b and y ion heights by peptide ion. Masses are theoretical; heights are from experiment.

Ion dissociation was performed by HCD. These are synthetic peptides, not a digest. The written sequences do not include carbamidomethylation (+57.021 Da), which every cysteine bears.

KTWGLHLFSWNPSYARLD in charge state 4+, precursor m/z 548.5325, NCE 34
637.3304 -> I=10000 = y5; 411.2112 -> I=5566 = y7++; 724.3624 -> I=5050 = y6; 474.2671 -> I=4122 = y4; 821.4152 -> I=3712 = y7; 685.8538 -> I=2989 = b11++
535.7927 -> I=2783 = b9++; 803.3940 -> I=1546 = y13++; 362.2005 -> I=1340 = b6++; 418.7425 -> I=1340 = b7++; 492.2767 -> I=1340 = b8++; 134.0448 -> I=1237 = y1
247.1288 -> I=928 = y2; 628.8324 -> I=928 = b10++; 723.3937 -> I=928 = b6; 403.2299 -> I=618 = y3; 586.3348 -> I=618 = b5; 836.4777 -> I=618 = b7
983.5461 -> I=515 = b8; 319.1689 -> I=412 = y5++; 1070.5781 -> I=412 = b9; 230.1499 -> I=309 = b2; 416.2292 -> I=206 = b3; 419.5573 -> I=206 = b10+++

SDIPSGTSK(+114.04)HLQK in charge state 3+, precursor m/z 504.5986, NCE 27
598.8228 -> I=10000 = y10++; 655.3647 -> I=900 = y11++; 550.2964 -> I=800 = y9++; 203.0663 -> I=700 = b2; 316.1503 -> I=300 = b3; 506.7803 -> I=300 = y8++
1012.5534 -> I=200 = y8; 1099.5854 -> I=200 = y9; 147.1128 -> I=100 = y1; 275.1714 -> I=100 = y2; 525.3143 -> I=100 = y4; 854.4843 -> I=100 = y6

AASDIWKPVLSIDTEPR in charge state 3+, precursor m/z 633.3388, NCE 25
617.2889 -> I=10000 = y5; 878.4674 -> I=4900 = y15++; 817.4050 -> I=3999 = y7; 502.2620 -> I=3301 = y4; 720.8959 -> I=3000 = y12++; 143.0815 -> I=2700 = b2
272.1717 -> I=2400 = y2; 730.3730 -> I=2300 = y6; 1126.6102 -> I=2000 = y10; 345.1405 -> I=1801 = b4; 458.2245 -> I=1801 = b5; 627.8563 -> I=1700 = y11++
834.9514 -> I=1500 = y14++; 644.3038 -> I=1400 = b6; 968.5200 -> I=1300 = b9; 563.8088 -> I=1100 = y10++; 777.4379 -> I=1000 = y13++; 930.4891 -> I=900 = y8
1081.6040 -> I=800 = b10; 1168.6361 -> I=800 = b11; 230.1135 -> I=700 = b3; 365.6901 -> I=700 = y6++; 401.2143 -> I=600 = y3; 409.2061 -> I=500 = y7++
869.4516 -> I=500 = b8; 435.2294 -> I=400 = b8++; 465.7482 -> I=400 = y8++; 584.8217 -> I=400 = b11++; 913.9860 -> I=400 = y16++; 772.3988 -> I=300 = b7
484.7636 -> I=200 = b9++; 541.3057 -> I=200 = b10++; 698.8772 -> I=100 = b13++; 1029.5575 -> I=100 = y9

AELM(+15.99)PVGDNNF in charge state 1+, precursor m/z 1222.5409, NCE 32
762.3417 -> I=10000 = y7; 314.1711 -> I=7300 = b3; 461.2065 -> I=5200 = b4; 201.0870 -> I=3201 = b2; 566.2205 -> I=700 = y5; 657.3276 -> I=700 = b6
280.1292 -> I=600 = y2; 665.2889 -> I=600 = y6; 558.2592 -> I=400 = b5; 394.1721 -> I=200 = y3; 714.3491 -> I=200 = b7; 829.3760 -> I=200 = b8
909.3771 -> I=200 = y8

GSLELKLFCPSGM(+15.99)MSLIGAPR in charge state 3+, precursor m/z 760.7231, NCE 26
400.2303 -> I=10000 = y4; 616.8208 -> I=8701 = b11++; 1048.5496 -> I=7300 = b9; 513.3143 -> I=6499 = y5; 713.4304 -> I=6201 = y7; 844.4709 -> I=4900 = y8
888.5189 -> I=4299 = b8; 626.3984 -> I=3701 = y6; 272.1717 -> I=2900 = y2; 696.8253 -> I=2900 = y13++; 1232.6344 -> I=2700 = b11; 741.4505 -> I=2000 = b7
387.1874 -> I=1600 = b4; 343.2088 -> I=1500 = y3; 947.4910 -> I=1400 = y17++; 500.2715 -> I=1300 = b5; 890.9490 -> I=1300 = y16++; 718.8492 -> I=1200 = b13++
645.3315 -> I=1000 = b12++; 524.7784 -> I=900 = b9++; 1135.5598 -> I=900 = y11; 991.5063 -> I=800 = y9; 175.1190 -> I=700 = y1; 258.1448 -> I=600 = b3
1012.0123 -> I=600 = y18++; 1289.6559 -> I=500 = b12; 940.9696 -> I=400 = b17++

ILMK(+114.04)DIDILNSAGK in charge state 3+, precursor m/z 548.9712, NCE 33
589.3304 -> I=10000 = y6; 476.2463 -> I=7998 = y5; 817.4414 -> I=4800 = y8; 227.1754 -> I=4700 = b2; 702.4145 -> I=3501 = y7; 709.8690 -> I=3401 = y12++
1045.5524 -> I=3401 = y10; 362.2034 -> I=3201 = y4; 943.4917 -> I=2600 = b7; 204.1343 -> I=2400 = y2; 644.3488 -> I=2400 = y11++; 275.1714 -> I=1801 = y3
715.3807 -> I=1400 = b5; 930.5255 -> I=1200 = y9; 766.4111 -> I=800 = y13++; 1056.5758 -> I=800 = b8; 147.1128 -> I=700 = y1; 472.2495 -> I=600 = b7++
828.4648 -> I=600 = b6; 600.3538 -> I=500 = b4; 1287.6903 -> I=400 = y11; 295.1689 -> I=300 = y6++; 351.7109 -> I=300 = y7++; 358.2159 -> I=200 = b3

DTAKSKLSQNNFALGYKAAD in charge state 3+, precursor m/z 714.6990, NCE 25
624.2988 -> I=10000 = y6; 808.4199 -> I=8931 = y8; 737.3828 -> I=8213 = y7; 703.3572 -> I=7856 = b13++; 667.8386 -> I=3928 = b12++; 759.8992 -> I=3215 = b14++
869.9416 -> I=3215 = b16++; 404.2140 -> I=2856 = y4; 594.3044 -> I=2856 = b11++; 955.4883 -> I=2856 = y9; 863.9416 -> I=2500 = y16++; 217.0819 -> I=2142 = b2
788.4099 -> I=2142 = b15++; 927.9891 -> I=1786 = y17++; 537.2829 -> I=1428 = b10++; 567.2773 -> I=1428 = y5; 134.0448 -> I=1071 = y1; 205.0819 -> I=1071 = y2
744.4250 -> I=1071 = b7; 933.9891 -> I=1071 = b17++; 963.5076 -> I=1071 = y18++; 1069.5312 -> I=1071 = y10; 276.1190 -> I=714 = y3; 416.2140 -> I=714 = b4
480.2614 -> I=714 = b9++; 631.3409 -> I=714 = b6; 969.5076 -> I=714 = b18++; 1005.0262 -> I=714 = b19++; 1183.5742 -> I=714 = y11; 503.2460 -> I=357 = b5
831.4570 -> I=357 = b8; 959.5156 -> I=357 = b9

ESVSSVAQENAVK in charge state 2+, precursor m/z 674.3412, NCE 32
759.3995 -> I=10000 = y7; 1032.5320 -> I=9800 = y10; 945.5000 -> I=5498 = y9; 858.4680 -> I=4399 = y8; 688.3624 -> I=2900 = y6; 217.0819 -> I=2600 = b2
431.2613 -> I=2300 = y4; 560.3038 -> I=2000 = y5; 147.1128 -> I=1801 = y1; 246.1812 -> I=900 = y2; 316.1503 -> I=800 = b3; 1131.6005 -> I=800 = y11
317.2183 -> I=600 = y3; 403.1823 -> I=500 = b4; 1218.6324 -> I=400 = y12

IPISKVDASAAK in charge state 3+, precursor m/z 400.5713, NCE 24
543.8113 -> I=10000 = y11++; 495.2849 -> I=2816 = y10++; 438.7429 -> I=1972 = y9++; 876.4785 -> I=1690 = y9; 211.1441 -> I=986 = b2; 661.3515 -> I=845 = y7
562.2831 -> I=704 = y6; 447.2562 -> I=564 = y5; 147.1128 -> I=423 = y1; 395.2269 -> I=423 = y8++; 789.4465 -> I=282 = y8; 218.1499 -> I=141 = y2
376.2191 -> I=141 = y4

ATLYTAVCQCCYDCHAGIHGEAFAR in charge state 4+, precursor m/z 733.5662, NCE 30
962.3878 -> I=10000 = y16++; 1106.4324 -> I=8530 = y18++; 173.0921 -> I=7793 = b2; 737.9574 -> I=6616 = y18+++; 787.3846 -> I=5737 = y7; 770.9802 -> I=5586 = y19+++
650.3256 -> I=5293 = y6; 882.3725 -> I=5293 = y15++; 802.3572 -> I=5146 = y14++; 957.4901 -> I=5000 = y9; 1026.4171 -> I=4412 = y17++; 663.3120 -> I=4265 = y12++
720.8255 -> I=3823 = y13++; 1028.5272 -> I=3088 = y10; 583.2967 -> I=2500 = y11++; 286.1761 -> I=2354 = b3; 394.1959 -> I=2206 = y7++; 828.3418 -> I=2206 = y21+++
175.1190 -> I=2059 = y1; 464.2616 -> I=2059 = y4; 794.6592 -> I=2059 = y20+++; 882.6962 -> I=1765 = y22+++; 1155.9667 -> I=1765 = y19++; 514.7672 -> I=1030 = y10++
593.3042 -> I=883 = y5; 1325.6168 -> I=883 = y12; 449.2395 -> I=588 = b4

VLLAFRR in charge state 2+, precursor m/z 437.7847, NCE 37
175.1190 -> I=10000 = y1; 388.2505 -> I=4199 = y6++; 213.1598 -> I=3701 = b2; 331.7085 -> I=2700 = y5++; 662.4097 -> I=2300 = y5; 549.3256 -> I=1500 = y4
775.4937 -> I=900 = y6; 275.1664 -> I=600 = y4++; 326.2438 -> I=600 = b3; 478.2885 -> I=400 = y3; 700.4504 -> I=200 = b6; 331.2201 -> I=100 = y2

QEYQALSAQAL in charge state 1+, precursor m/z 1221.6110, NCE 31
421.1718 -> I=10000 = b3; 620.2675 -> I=7676 = b5; 258.1085 -> I=4883 = b2; 549.2303 -> I=4883 = b4; 733.3515 -> I=3022 = b6; 891.4207 -> I=2094 = b8
820.3835 -> I=1628 = b7; 1090.5164 -> I=1163 = b10

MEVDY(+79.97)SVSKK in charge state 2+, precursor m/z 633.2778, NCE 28
1005.4653 -> I=10000 = y8; 261.0904 -> I=7998 = b2; 906.3969 -> I=6099 = y7; 503.2363 -> I=5200 = y8++; 791.3699 -> I=2200 = y6; 567.7576 -> I=1899 = y9++
1134.5078 -> I=1700 = y9; 362.2398 -> I=1100 = y3; 360.1588 -> I=900 = b3; 147.1128 -> I=800 = y1; 548.3402 -> I=700 = y5; 475.1857 -> I=600 = b4
453.7021 -> I=500 = y7++; 275.2078 -> I=400 = y2; 461.3082 -> I=400 = y4; 718.2154 -> I=300 = b5; 396.1886 -> I=200 = y6++; 1119.4427 -> I=200 = b9

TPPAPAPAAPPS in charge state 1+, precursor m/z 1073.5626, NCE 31
300.1554 -> I=10000 = y3; 774.4145 -> I=8301 = b9; 539.2824 -> I=3101 = y6; 972.5149 -> I=2700 = y11; 535.2875 -> I=2100 = b6; 707.3723 -> I=1400 = y8
703.3774 -> I=1300 = b8; 203.1026 -> I=1200 = y2; 367.1976 -> I=1200 = b4; 199.1077 -> I=800 = b2; 875.4622 -> I=800 = y10; 371.1925 -> I=700 = y4
296.1605 -> I=600 = b3